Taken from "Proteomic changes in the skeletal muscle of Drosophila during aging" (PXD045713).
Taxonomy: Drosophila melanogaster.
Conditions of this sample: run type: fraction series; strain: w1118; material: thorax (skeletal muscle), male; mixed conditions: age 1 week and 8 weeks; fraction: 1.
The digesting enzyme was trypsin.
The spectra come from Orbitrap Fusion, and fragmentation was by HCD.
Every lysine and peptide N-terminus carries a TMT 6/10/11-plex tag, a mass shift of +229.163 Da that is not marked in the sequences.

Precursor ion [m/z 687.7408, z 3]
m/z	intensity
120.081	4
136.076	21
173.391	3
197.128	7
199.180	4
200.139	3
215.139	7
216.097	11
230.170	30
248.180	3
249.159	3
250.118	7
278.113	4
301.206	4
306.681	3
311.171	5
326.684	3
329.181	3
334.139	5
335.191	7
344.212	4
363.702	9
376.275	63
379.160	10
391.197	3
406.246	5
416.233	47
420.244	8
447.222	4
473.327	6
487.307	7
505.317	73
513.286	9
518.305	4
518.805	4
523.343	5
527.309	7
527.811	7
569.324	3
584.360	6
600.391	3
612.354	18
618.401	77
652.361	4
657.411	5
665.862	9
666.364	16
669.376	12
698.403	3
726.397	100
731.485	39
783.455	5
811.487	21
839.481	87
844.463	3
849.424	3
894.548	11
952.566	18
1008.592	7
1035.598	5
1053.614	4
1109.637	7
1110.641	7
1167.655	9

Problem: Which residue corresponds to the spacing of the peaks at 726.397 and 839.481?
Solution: The interval measures 113.084 and matches leucine or isoleucine (L/I), residue mass 113.084.

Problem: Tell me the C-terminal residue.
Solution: Lysine, written K.

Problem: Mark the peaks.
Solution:
imm Y: 136.076
internal-PV: 197.128
internal-IT: 215.139
internal-TN: 216.097
intact tag: 230.170
internal-NY-CO: 250.118
internal-NY: 278.113
b(1): 301.206
internal-PVGG: 311.171
internal-ITN: 329.181
y(1): 376.275
internal-TNY: 379.160
internal-NYL: 391.197
b(2): 416.233
y(2)-H2O: 487.307
y(2): 505.317
b(3): 513.286
a(4): 584.360
y(3)-H2O: 600.391
b(4): 612.354
y(3): 618.401
b(5): 669.376
a(6): 698.403
b(6): 726.397
y(4): 731.485
a(7): 811.487
b(7): 839.481
y(5): 894.548
b(8): 952.566
y(6): 1008.592
b(9)-H2O: 1035.598
b(9): 1053.614
y(7): 1109.637
y(7) iso1: 1110.641
b(10): 1167.655

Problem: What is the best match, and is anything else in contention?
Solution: ADPVGGIITNYLLEK
Posterior probability: 90%

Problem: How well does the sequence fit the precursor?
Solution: Against the calculated m/z of 687.7381, the error is +4.0 ppm.